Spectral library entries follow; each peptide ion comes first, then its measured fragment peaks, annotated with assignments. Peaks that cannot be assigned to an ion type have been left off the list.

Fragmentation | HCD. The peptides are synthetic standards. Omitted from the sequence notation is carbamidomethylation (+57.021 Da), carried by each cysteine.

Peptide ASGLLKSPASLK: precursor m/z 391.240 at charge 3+
129.1024 | 0.49 "y1-H2O"
130.0865 | 0.10 "y1-NH3"
131.0817 | 0.29 "a2"
143.1182 | 0.10 "int. GL-CO"
147.1129 | 0.21 "y1"
159.0765 | 0.24 "b2"
171.1129 | 0.07 "int. GL"
198.0875 | 0.07 "b3-H2O"
242.1865 | 0.12 "y2-H2O"
260.1971 | 0.07 "y2"
347.2292 | 0.09 "y3"
365.7261 | 0.09 "y7 2+"
371.2286 | 0.05 "int. SGLL"
418.2646 | 0.08 "y4"
422.2684 | 0.19 "y8 2+"
478.8098 | 0.10 "y9 2+"
498.3159 | 0.05 "y10-H2O 2+"
507.3214 | 0.75 "y10 2+"
515.3182 | 0.31 "y5"
541.8323 | 0.12 "y11-H2O 2+"
550.8375 | 1.00 "y11 2+"
584.3412 | 0.09 "y6-H2O"
586.3558 | 0.06 "p 2+"
602.3508 | 0.53 "y6"
730.4454 | 0.35 "y7"
843.5301 | 0.19 "y8"
Reliability: very high, 99%

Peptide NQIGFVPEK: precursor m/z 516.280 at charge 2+
147.1129 | 0.04 "y1"
215.1138 | 0.04 "a2"
225.0981 | 0.02 "b2-H2O"
226.0822 | 0.25 "b2-NH3"
227.1024 | 0.02 "int. PE"
243.1086 | 0.94 "b2"
339.1662 | 0.04 "b3-NH3"
355.1974 | 0.03 "y3-H2O"
356.1927 | 0.29 "b3"
373.2079 | 0.61 "y3"
396.1876 | 0.02 "b4-NH3"
413.2140 | 0.03 "b4"
450.2528 | 0.07 "y8-H2O 2+"
459.2579 | 0.03 "y8 2+"
472.2766 | 0.12 "y4"
507.2751 | 0.05 "p-H2O 2+"
507.7699 | 0.05 "p-NH3 2+"
543.2562 | 0.03 "b5-NH3"
560.2827 | 0.03 "b5"
619.3447 | 0.07 "y5"
642.3241 | 0.03 "b6-NH3"
659.3511 | 0.05 "b6"
676.3661 | 1.00 "y6"
789.4503 | 0.86 "y7"
Reliability: very high, 99%

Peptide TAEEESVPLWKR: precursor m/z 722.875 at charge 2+
145.0974 | 0.36 "a2"
173.0923 | 0.39 "b2"
175.1191 | 0.20 "y1"
201.0872 | 0.09 "int. AE"
211.1440 | 0.04 "int. PL"
231.0978 | 0.07 "int. EE-CO"
241.0820 | 0.14 "int. EE-H2O"
259.0927 | 0.16 "int. EE"
284.1243 | 0.04 "b3-H2O"
286.1875 | 0.04 "y2-NH3"
302.1349 | 0.15 "b3"
303.2137 | 0.07 "y2"
315.1816 | 0.06 "int. WK"
330.1298 | 0.04 "int. AEE"
370.1249 | 0.05 "int. EEE-H2O"
388.1352 | 0.04 "int. EEE"
397.2238 | 0.05 "int. PLW"
431.1772 | 0.06 "b4"
472.2672 | 0.06 "y3-NH3"
489.2943 | 0.08 "y3"
525.3194 | 0.04 "int. PLWK"
602.3766 | 0.04 "y4"
682.4046 | 0.12 "y5-NH3"
699.4304 | 1.00 "y5"
798.4987 | 0.13 "y6"
885.5314 | 0.36 "y7"
996.5614 | 0.03 "y8-H2O"
1014.5748 | 0.25 "y8"
1125.6071 | 0.03 "y9-H2O"
1143.6163 | 0.20 "y9"
1254.6490 | 0.03 "y10-H2O"
1272.6584 | 0.12 "y10"
Reliability: very high, 99%

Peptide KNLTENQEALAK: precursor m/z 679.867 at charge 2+
129.1024 | 1.00 "y1-H2O"
130.0865 | 0.16 "y1-NH3"
147.1130 | 0.34 "y1"
200.1395 | 0.18 "y2-H2O"
218.1500 | 0.55 "y2"
226.1186 | 0.21 "b2-NH3"
228.1346 | 0.06 "int. NL"
243.1453 | 0.16 "b2"
331.2339 | 0.21 "y3"
338.2187 | 0.13 "b3-H2O"
339.2015 | 0.10 "b3-NH3"
356.2292 | 0.18 "b3"
402.2714 | 0.25 "y4"
457.2794 | 0.06 "b4"
470.7225 | 0.06 "b8-NH3 2+"
479.2358 | 0.14 "b8 2+"
506.2410 | 0.07 "b9-NH3 2+"
514.7543 | 0.09 "b9 2+"
531.3145 | 0.10 "y5"
586.3192 | 0.07 "b5"
659.3713 | 0.07 "y6"
670.8624 | 0.15 "p-H2O 2+"
671.3569 | 0.49 "p-NH3 2+"
773.4155 | 0.22 "y7"
902.4590 | 0.23 "y8"
957.4651 | 0.10 "b8"
1003.5059 | 0.53 "y9"
1011.4783 | 0.08 "b9-NH3"
1028.5012 | 0.26 "b9"
1116.5903 | 0.38 "y10"
1124.5640 | 0.06 "b10-NH3"
1141.5840 | 0.15 "b10"
1212.6223 | 0.11 "b11"
1213.6160 | 0.12 "y11-NH3"
1230.6328 | 0.41 "y11"
Reliability: very high, 99%